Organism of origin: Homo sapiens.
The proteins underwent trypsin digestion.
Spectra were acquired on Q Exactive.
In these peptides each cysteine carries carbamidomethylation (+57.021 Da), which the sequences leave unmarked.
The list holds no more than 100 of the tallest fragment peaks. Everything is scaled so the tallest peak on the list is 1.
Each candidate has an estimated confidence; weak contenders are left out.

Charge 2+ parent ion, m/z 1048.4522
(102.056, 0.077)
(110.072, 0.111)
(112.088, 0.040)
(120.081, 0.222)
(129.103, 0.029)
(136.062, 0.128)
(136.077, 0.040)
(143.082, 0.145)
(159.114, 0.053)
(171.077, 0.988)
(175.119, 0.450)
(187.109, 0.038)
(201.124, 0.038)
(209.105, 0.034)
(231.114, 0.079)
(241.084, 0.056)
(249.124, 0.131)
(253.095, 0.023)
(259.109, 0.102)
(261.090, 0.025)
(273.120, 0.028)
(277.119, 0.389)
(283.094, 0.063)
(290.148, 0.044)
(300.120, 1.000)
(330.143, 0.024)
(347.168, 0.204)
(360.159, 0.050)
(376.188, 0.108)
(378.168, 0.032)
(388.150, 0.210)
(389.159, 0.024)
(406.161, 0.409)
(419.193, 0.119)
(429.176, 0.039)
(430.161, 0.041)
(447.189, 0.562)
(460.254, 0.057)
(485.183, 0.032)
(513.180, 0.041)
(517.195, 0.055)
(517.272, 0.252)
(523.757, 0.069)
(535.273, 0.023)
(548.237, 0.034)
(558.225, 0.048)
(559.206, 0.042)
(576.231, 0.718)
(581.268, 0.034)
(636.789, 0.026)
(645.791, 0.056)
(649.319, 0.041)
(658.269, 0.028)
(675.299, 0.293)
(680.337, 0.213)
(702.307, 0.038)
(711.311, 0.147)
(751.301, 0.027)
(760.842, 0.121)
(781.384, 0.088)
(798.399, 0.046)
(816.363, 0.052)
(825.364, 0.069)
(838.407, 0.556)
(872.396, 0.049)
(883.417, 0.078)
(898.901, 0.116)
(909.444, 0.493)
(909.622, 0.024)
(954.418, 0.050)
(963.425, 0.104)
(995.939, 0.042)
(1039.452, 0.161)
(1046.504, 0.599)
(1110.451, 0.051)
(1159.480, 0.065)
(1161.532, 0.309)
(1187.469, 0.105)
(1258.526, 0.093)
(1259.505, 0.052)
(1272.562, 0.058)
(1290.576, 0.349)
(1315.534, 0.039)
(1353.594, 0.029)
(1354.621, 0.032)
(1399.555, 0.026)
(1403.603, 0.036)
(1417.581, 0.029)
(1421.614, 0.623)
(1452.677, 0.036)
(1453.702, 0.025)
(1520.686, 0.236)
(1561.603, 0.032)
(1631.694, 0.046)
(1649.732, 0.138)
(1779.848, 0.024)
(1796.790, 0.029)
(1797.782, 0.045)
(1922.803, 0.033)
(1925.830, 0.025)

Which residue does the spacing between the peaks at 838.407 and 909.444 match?
Gap of 71.037 observed, consistent with residue mass 71.037 for alanine (A).

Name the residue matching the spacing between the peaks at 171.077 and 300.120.
Difference 129.043, in line with glutamate (E) (residue mass 129.043).

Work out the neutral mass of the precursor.
The expression (m/z − 1.00728) × 2 evaluates to 2094.890 Da.

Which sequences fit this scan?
{"(ac)-QEFEVMEDHAGTYGLGDR": "high, 90%"}

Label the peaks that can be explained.
mz,ion
300.120,b2
171.077,b1
576.231,b4
1421.614,y13
1046.504,y10
447.189,b3
838.407,y8
909.444,y9
175.119,y1
406.161,internal EFE
277.119,internal EF
1290.576,y12
1161.532,y11
675.299,b5
517.272,y5
1520.686,y14
120.081,imm. F
680.337,y6
388.150,internal EFE-H2O
347.168,y3
1039.452,precursor-H2O 2+
711.311,y13 2+
143.082,a1
1649.732,y15
249.124,internal EF-CO
760.842,y14 2+
419.193,a3
898.901,y16 2+
110.072,imm. H
376.188,internal FEV
1187.469,b9
963.425,y17 2+
259.109,internal EF-H2O
781.384,y7
102.056,imm. E
523.757,y10 2+
825.364,y15 2+
1159.480,a9
283.094,b2-NH3
1272.562,y12-H2O
460.254,y4
645.791,y12 2+
816.363,y15-H2O 2+
360.159,internal EVM
954.418,y17-H2O 2+
558.225,b4-H2O
1797.782,y16 isotope
290.148,y2
559.206,b4-NH3
430.161,b3-NH3
513.180,internal MEDH
112.088,imm. R-NH3
136.077,imm. Y
1315.534,b11
429.176,b3-H2O
702.307,y13-H2O 2+
1403.603,y13-H2O
209.105,internal HA
548.237,a4
581.268,y11 2+
1796.790,y16
273.120,y2-NH3
658.269,b11 2+
1399.555,b12-NH3
636.789,y12-H2O 2+
1925.830,y17
261.090,internal ME
330.143,y3-NH3
253.095,internal DH

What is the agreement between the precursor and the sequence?
The theoretical value, m/z 1048.4549, yields a relative error of -2.6 ppm.

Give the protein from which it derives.
Microtubule-associated protein tau (MAPT, P10636), residues 6 to 23.